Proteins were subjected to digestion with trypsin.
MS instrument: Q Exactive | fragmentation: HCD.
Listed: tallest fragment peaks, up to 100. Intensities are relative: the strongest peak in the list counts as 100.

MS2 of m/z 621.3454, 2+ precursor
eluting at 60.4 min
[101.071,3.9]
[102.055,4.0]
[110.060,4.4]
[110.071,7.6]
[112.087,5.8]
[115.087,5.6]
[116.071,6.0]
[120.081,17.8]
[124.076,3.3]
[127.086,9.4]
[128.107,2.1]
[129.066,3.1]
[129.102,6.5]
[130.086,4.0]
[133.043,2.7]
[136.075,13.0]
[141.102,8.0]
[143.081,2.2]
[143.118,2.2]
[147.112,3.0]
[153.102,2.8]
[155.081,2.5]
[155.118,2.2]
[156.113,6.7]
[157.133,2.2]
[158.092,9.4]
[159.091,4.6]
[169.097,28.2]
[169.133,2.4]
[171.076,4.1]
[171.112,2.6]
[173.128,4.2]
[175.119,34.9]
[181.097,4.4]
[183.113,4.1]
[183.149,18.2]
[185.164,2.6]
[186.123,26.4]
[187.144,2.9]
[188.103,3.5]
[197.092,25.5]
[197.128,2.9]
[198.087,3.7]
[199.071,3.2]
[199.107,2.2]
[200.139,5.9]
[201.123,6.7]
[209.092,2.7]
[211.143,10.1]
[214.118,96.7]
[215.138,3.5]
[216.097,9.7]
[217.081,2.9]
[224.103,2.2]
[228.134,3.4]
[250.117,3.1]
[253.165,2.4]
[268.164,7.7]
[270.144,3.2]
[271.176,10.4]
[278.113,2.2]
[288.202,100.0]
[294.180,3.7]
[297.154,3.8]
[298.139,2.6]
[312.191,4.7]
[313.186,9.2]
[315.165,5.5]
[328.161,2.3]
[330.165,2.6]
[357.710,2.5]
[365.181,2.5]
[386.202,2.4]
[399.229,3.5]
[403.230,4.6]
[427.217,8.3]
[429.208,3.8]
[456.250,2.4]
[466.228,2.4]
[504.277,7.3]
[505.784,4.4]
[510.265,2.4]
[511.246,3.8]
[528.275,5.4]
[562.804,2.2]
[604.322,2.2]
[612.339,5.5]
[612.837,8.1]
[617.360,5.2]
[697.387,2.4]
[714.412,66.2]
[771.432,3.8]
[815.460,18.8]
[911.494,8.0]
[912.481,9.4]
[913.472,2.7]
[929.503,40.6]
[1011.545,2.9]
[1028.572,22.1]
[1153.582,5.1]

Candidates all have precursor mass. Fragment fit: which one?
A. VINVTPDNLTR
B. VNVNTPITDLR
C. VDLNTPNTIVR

B, that is, VNVNTPITDLR. The number of matched b and y ions is 1 for A, 13 for B and 1 for C.

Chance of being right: 99%
Peak labels:
112.087	immonium R-NH3
158.092	y1-NH3
171.112	internal-TP-CO
175.119	y1
181.097	internal-TP-H2O
183.149	internal-PI-CO
186.123	a2
187.144	internal-IT-CO
188.103	internal-NT-CO
197.092	b2-NH3
197.128	internal-IT-H2O
198.087	internal-NT-H2O
199.071	internal-TD-H2O
199.107	internal-TP
211.143	internal-PI
214.118	b2
215.138	internal-IT
216.097	internal-NT
217.081	internal-TD
271.176	y2-NH3
288.202	y2
294.180	internal-TPI-H2O
297.154	internal-VNT-H2O
312.191	internal-TPI
313.186	b3
315.165	internal-VNT
328.161	internal-NVN
330.165	internal-ITD
357.710	y6++
386.202	y3-NH3
399.229	y7-H2O++
403.230	y3
427.217	internal-PITD
429.208	internal-NVNT
456.250	y8-H2O++
504.277	y4
505.784	y9-H2O++
510.265	b5-H2O
511.246	b5-NH3
528.275	b5
562.804	y10-H2O++
612.339	parent-H2O++
612.837	parent-NH3++
617.360	y5
697.387	y6-NH3
714.412	y6
815.460	y7
911.494	y8-H2O
912.481	y8-NH3
929.503	y8
1011.545	y9-NH3
1028.572	y9